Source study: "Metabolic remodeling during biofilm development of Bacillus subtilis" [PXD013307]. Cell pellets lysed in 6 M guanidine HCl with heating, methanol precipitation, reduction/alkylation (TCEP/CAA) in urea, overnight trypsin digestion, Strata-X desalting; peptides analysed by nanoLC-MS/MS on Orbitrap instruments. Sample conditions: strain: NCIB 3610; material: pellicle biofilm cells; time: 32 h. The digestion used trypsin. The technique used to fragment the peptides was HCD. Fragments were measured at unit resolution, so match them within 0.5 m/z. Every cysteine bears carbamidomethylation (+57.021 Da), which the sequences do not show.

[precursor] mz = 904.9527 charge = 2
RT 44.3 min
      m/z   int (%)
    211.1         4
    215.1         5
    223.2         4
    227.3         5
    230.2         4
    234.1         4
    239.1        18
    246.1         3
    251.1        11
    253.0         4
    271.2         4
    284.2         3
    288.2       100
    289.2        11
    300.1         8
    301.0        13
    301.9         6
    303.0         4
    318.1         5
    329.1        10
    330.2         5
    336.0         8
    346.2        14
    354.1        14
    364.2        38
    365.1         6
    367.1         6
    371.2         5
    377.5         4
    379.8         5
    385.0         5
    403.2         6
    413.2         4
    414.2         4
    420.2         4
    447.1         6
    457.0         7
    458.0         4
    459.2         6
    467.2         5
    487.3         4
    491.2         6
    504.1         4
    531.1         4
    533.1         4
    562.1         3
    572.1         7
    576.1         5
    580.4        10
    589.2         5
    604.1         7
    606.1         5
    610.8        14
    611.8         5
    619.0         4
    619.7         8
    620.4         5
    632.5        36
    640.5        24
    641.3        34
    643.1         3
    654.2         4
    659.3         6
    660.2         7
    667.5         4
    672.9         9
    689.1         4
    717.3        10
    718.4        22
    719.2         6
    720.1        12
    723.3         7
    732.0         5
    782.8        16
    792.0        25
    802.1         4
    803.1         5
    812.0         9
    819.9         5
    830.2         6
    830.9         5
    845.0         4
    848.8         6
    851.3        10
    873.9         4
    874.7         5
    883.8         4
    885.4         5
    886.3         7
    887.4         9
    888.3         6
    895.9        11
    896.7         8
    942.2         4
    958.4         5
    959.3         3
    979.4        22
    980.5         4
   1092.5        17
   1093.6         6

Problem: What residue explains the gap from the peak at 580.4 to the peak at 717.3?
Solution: The distance between the peaks is 136.9, which fits the residue mass of histidine (H), 137.1.

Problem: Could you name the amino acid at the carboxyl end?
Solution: Arginine, i.e. R.

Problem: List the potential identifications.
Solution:
#1 LLHTDHIQMMWDLR: 0.99

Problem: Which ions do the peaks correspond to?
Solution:
mz,ion
288.2,y2
346.2,b3-H2O
364.2,b3
365.1,b3 13C
403.2,y3
447.1,b4-H2O
580.4,b5
589.2,y4
610.8,b10^2+
672.9,y10^2+
717.3,b6
782.8,y12-H2O^2+
792.0,y12^2+
851.3,y6
895.9,precursor-H2O^2+
958.4,b8
959.3,b8 13C
979.4,y7
980.5,y7 13C
1092.5,y8
1093.6,y8 13C

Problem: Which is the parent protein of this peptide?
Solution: 5-amino-6-(5-phospho-D-ribitylamino)uracil phosphatase YcsE (ycsE, P42962), residues 90 to 103.

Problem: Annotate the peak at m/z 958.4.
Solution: That's b8 at m/z 958.4, in other words the first 8 residues (LLHTDHIQ), charge 1+.

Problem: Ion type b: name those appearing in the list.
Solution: b3, b5, b6, b8 and b10.